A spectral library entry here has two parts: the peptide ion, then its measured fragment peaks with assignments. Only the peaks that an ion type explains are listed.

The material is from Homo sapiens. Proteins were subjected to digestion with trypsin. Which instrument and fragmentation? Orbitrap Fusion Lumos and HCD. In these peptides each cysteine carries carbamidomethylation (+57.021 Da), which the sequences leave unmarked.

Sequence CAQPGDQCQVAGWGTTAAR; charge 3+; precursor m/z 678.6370
> mz=133.043 ab=160 label=a1
> mz=159.091 ab=224 label=imm. W
> mz=175.119 ab=290 label=y1
> mz=204.082 ab=123 label=a2
> mz=232.076 ab=138 label=b2
> mz=360.134 ab=517 label=b3
> mz=373.186 ab=186 label=y7-17^2
> mz=398.166 ab=215 label=int(QPGD)
> mz=576.311 ab=665 label=y6
> mz=686.259 ab=238 label=int(PGDQCQ)
> mz=762.388 ab=271 label=y7
> mz=819.413 ab=999 label=y8
> mz=890.446 ab=938 label=y9
> mz=989.512 ab=237 label=y10
> mz=1117.573 ab=129 label=y11
Conf.: 99%

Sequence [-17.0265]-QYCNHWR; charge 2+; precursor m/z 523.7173
> mz=84.044 ab=272 label=a1
> mz=87.055 ab=168 label=imm. N
> mz=101.071 ab=181 label=imm. Q
> mz=110.071 ab=664 label=imm. H
> mz=112.086 ab=142 label=imm. R-17
> mz=133.043 ab=658 label=imm. C(cam)
> mz=136.075 ab=562 label=imm. Y
> mz=158.093 ab=130 label=y1-17
> mz=175.119 ab=630 label=y1
> mz=247.108 ab=614 label=a2
> mz=275.103 ab=144 label=b2
> mz=361.199 ab=999 label=y2
> mz=378.158 ab=193 label=y5-17^2
> mz=386.670 ab=211 label=y5^2
> mz=435.134 ab=212 label=b3
> mz=480.245 ab=147 label=y3-18
> mz=498.258 ab=564 label=y3
> mz=515.206 ab=632 label=parent-17^2
> mz=595.277 ab=160 label=y4-17
> mz=612.301 ab=491 label=y4
> mz=658.241 ab=222 label=a5
> mz=686.237 ab=120 label=b5
> mz=755.305 ab=161 label=y5-17
> mz=772.335 ab=291 label=y5
Conf.: 99%

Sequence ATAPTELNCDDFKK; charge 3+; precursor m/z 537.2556
> mz=102.055 ab=120 label=imm. E
> mz=120.080 ab=394 label=imm. F
> mz=129.102 ab=768 label=y1-18
> mz=130.086 ab=287 label=y1-17
> mz=133.043 ab=300 label=imm. C(cam)
> mz=145.097 ab=454 label=a2
> mz=147.112 ab=447 label=y1
> mz=155.081 ab=999 label=b2-18
> mz=173.092 ab=222 label=b2
> mz=226.119 ab=415 label=b3-18
> mz=328.152 ab=166 label=int(PTE)
> mz=422.268 ab=213 label=y3
> mz=634.309 ab=178 label=y5-18
> mz=652.326 ab=213 label=y5
> mz=683.823 ab=229 label=y11^2
> mz=812.364 ab=224 label=y6
> mz=926.407 ab=340 label=y7
> mz=1039.467 ab=257 label=y8
> mz=1168.536 ab=346 label=y9
> mz=1269.598 ab=213 label=y10
Conf.: 99%